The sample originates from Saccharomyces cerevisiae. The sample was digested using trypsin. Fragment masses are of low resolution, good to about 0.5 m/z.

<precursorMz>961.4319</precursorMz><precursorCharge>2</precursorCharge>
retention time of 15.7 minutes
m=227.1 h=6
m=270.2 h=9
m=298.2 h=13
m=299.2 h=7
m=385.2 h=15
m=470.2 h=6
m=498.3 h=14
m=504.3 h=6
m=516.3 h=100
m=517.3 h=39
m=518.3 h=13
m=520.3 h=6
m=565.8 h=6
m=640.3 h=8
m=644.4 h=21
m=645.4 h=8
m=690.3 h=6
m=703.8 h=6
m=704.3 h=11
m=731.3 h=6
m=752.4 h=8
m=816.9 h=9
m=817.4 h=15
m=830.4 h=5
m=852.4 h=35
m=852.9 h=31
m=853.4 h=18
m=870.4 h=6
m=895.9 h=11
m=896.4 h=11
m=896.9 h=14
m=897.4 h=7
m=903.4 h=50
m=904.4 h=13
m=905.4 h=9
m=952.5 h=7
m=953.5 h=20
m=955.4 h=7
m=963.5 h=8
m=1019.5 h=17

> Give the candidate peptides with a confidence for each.
IYDAGHM[Oxidation]VPYDQPEASL
Est. probability: 99%
Next best: n/a

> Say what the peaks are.
y5 516.3, y6 644.4, y9 1019.5, b5 520.3, b8 903.4, b12 2+ 703.8, b13 2+ 752.4, b14 2+ 816.9, b15 2+ 852.4, y5-H2O 498.3, b16 2+ or y16-H2O 2+ 895.9, parent-H2O 2+ 952.5, y5 M+1 517.3, y6 M+1 645.4, b8 M+1 904.4

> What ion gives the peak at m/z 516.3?
Assignment for m/z 516.3: y5, i.e. the last 5 residues (PEASL), charge 1+.

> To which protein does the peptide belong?
Vacuolar serine-type carboxypeptidase ATG42 (ATG42, P38109), residues 469 to 485.